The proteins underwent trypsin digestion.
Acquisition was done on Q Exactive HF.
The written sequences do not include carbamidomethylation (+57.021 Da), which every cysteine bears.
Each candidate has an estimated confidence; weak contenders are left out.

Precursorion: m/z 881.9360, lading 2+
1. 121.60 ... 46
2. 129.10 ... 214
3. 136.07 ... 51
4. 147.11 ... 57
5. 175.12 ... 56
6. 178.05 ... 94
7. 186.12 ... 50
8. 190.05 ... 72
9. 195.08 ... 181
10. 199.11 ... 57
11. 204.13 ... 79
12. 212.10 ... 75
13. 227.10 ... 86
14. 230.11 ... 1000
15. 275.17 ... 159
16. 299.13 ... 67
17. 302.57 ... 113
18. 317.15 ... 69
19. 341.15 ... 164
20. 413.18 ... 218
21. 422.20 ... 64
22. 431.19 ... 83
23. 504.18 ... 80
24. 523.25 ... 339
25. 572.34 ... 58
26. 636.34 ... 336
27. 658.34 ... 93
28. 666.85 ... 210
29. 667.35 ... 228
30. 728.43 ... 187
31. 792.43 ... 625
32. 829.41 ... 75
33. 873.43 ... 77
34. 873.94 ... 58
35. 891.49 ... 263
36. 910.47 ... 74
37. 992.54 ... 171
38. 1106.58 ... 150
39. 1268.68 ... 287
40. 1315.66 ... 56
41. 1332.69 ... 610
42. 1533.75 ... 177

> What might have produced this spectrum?
TQSNPENTVGVLTM[Oxidation]AGK
ID confidence: almost certain, 99%

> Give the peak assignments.
230.11 b2
792.43 y8
1332.69 y13
523.25 y5
636.34 y6
1268.68 y13-CH4SO
891.49 y9
667.35 y13²⁺ isotope
413.18 b4-H2O
129.10 y1-H2O
666.85 y13²⁺
728.43 y8-CH4SO
1533.75 y15
992.54 y10
341.15 NPE internal
275.17 y3
1106.58 y11
658.34 y13-NH3²⁺
227.10 PE internal
431.19 b4
204.13 y2
873.43 precursor-NH3²⁺
212.10 b2-H2O
317.15 b3
299.13 b3-H2O
422.20 y4
572.34 y6-CH4SO
147.11 y1
199.11 PE-CO internal
1315.66 y13-NH3
186.12 y2-H2O

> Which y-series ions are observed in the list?
y1, y2, y3, y4, y5, y6, y8, y9, y10, y11, y13 and y15.

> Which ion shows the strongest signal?
m/z 230.11, ion b2, the first 2 residues (TQ), charge 1+.

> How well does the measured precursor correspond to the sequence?
Referenced to the computed m/z of 881.9356, the error is +0.4 ppm.

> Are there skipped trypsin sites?
Missed cleavages: none.